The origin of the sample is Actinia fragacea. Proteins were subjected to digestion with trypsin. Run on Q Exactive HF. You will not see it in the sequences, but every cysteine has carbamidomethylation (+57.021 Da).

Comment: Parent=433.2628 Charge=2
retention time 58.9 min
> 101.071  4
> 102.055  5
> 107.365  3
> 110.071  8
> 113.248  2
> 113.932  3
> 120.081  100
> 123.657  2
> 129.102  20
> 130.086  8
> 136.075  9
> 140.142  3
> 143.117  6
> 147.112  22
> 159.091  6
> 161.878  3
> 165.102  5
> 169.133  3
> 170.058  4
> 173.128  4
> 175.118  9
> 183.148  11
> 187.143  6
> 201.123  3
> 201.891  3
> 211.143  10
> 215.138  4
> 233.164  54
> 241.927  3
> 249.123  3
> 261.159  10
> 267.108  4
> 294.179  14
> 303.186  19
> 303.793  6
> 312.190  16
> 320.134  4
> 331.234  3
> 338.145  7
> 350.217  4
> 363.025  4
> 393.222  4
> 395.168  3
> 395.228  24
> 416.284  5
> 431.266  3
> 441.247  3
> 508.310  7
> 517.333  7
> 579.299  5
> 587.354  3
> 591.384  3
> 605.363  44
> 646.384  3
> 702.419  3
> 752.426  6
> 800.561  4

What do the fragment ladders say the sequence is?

Precursor neutral mass is 864.511 Da (m/z 433.2628, charge state 2+).

Take water plus a proton (19.018) as the start and read the y series from the C-terminus:
y1 147.112: +128.094 = K
y2 294.179: +147.067 = F
y3 395.228: +101.049 = T
y4 508.310: +113.082 = L/I
y5 605.363: +97.053 = P
y6 752.426: +147.063 = F
Delta mass, final y ion to intact peptide (MH+): 113.09 = L/I

It matches LFPITFK, which is 864.511 Da by calculation. The masses do not tell L from I, so that choice is not read from the ladders.

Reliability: 99%
Matched peaks:
F immonium: 120.081
y1-H2O: 129.102
y1-NH3: 130.086
y1: 147.112
internal-PI-CO: 183.148
internal-IT-CO: 187.143
internal-PI: 211.143
internal-IT: 215.138
a2: 233.164
internal-TF: 249.123
b2: 261.159
y2: 294.179
y5 2+: 303.186
internal-PIT: 312.190
y3: 395.228
y4: 508.310
y5-H2O: 587.354
y5: 605.363
y6: 752.426